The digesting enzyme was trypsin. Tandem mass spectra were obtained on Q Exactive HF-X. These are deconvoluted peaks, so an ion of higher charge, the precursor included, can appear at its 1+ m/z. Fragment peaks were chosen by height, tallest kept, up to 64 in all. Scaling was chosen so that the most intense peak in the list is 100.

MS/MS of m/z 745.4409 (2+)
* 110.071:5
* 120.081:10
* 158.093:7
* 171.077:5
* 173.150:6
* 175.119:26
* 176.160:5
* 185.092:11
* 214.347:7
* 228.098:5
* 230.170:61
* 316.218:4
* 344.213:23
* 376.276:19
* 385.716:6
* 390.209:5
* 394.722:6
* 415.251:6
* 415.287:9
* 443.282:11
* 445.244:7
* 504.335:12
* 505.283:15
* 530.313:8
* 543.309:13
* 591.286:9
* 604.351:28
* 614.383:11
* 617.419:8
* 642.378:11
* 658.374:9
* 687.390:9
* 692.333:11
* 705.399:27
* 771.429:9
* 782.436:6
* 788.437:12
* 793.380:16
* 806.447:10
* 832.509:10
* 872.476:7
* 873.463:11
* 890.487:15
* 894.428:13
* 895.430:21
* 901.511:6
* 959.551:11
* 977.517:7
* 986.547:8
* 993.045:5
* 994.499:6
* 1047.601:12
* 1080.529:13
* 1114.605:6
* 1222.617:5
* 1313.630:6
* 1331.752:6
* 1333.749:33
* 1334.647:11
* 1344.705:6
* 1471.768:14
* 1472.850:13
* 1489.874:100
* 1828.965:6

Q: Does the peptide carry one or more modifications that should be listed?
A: Yes, namely a TMT 6/10/11-plex tag on the N-terminus and a TMT 6/10/11-plex tag on K9.

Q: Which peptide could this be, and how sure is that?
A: [TMT6plex]-NVSQSQLQK[TMT6plex]
Confidence: high

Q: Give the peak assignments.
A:
  230.17 tag ion
  316.22 a1
  344.21 b1
  376.28 y1
  415.29 a2
  443.28 b2
  504.34 y2
  530.31 b3
  617.42 y3
  658.37 b4
  832.51 y5
  873.46 b6
  986.55 b7
  1047.60 y7
  1114.61 b8
  1489.87 prec